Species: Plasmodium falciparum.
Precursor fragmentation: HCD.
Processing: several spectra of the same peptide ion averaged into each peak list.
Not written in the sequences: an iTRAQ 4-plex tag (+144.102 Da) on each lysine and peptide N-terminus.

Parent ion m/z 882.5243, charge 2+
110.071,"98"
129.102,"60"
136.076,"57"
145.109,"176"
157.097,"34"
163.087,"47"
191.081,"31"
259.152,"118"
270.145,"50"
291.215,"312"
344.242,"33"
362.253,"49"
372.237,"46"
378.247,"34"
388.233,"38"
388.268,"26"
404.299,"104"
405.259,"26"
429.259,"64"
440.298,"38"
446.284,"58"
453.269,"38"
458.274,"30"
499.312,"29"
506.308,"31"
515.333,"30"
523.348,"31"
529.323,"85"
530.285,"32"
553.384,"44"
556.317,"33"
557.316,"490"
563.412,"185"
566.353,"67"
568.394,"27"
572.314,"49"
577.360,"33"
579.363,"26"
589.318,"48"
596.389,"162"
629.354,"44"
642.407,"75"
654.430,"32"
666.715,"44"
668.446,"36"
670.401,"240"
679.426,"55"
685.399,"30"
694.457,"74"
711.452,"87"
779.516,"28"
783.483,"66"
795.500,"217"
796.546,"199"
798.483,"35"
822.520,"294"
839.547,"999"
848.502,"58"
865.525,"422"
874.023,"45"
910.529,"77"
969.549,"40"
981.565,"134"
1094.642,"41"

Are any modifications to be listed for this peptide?
No modifications to list.

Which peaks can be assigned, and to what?
y1 +K at 291.215, y2 +K at 563.412, y3 +M at 694.457, y4 +T at 795.500, y5 +D at 910.529, y6 +A at 981.565, y7 +I at 1094.642, b1 +N at 259.152, b2 +I at 372.237, b3 +G at 429.259, b4 +Q at 557.316, b5 +L at 670.401, b6 +I at 783.483, b8 +AD at 969.549, a2 at 344.242, a4 at 529.323, a5 at 642.407, whole tag at 145.109

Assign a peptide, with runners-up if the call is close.
NIGQLIADTMKK
Match probability: 0.99

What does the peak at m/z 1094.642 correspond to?
m/z: 1094.642 | Ion: y7 | Description: the last 7 residues (IADTMKK), charge 1+

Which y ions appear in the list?
y1, y2, y3, y4, y5, y6 and y7.

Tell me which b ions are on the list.
b1, b2, b3, b4, b5, b6 and b8.